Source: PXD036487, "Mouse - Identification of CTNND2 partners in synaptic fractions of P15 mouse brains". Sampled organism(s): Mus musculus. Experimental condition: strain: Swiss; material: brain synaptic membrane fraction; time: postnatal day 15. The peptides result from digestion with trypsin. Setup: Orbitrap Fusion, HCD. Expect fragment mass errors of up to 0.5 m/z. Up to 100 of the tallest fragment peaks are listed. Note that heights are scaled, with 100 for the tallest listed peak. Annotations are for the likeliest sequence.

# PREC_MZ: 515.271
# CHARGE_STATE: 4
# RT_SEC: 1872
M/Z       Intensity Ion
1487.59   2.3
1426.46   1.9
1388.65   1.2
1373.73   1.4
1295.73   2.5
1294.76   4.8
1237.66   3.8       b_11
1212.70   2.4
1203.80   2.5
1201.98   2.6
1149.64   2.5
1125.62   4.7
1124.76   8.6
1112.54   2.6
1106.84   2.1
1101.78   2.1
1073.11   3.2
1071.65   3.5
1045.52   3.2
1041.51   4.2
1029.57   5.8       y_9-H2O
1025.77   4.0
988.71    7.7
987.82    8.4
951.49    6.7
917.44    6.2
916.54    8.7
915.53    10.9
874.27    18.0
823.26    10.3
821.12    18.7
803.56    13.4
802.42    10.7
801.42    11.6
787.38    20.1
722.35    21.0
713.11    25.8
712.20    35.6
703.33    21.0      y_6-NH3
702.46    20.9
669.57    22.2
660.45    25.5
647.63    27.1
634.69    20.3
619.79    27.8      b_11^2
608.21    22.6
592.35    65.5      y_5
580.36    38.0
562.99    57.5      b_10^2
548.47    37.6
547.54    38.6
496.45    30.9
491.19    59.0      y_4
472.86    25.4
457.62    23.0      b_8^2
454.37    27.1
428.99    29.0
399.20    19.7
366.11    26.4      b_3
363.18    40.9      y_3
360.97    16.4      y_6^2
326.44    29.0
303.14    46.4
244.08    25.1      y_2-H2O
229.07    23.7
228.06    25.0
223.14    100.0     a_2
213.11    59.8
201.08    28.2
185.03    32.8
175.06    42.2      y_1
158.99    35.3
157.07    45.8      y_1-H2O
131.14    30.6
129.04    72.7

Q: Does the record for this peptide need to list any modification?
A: Negative.

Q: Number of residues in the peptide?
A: The peptide has 18 residues.

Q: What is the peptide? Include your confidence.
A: SYDVKHPSPLLTQTQTSR - 99%

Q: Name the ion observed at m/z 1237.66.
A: The m/z 1237.66 peak is b_11, meaning the first 11 residues (SYDVKHPSPLL), charge 1+.

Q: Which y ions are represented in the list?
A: y1, y3, y4, y5 and y6.

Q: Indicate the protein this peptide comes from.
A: Centriolar coiled-coil protein of 110 kDa (Ccp110, Q7TSH4), residues 543 to 560.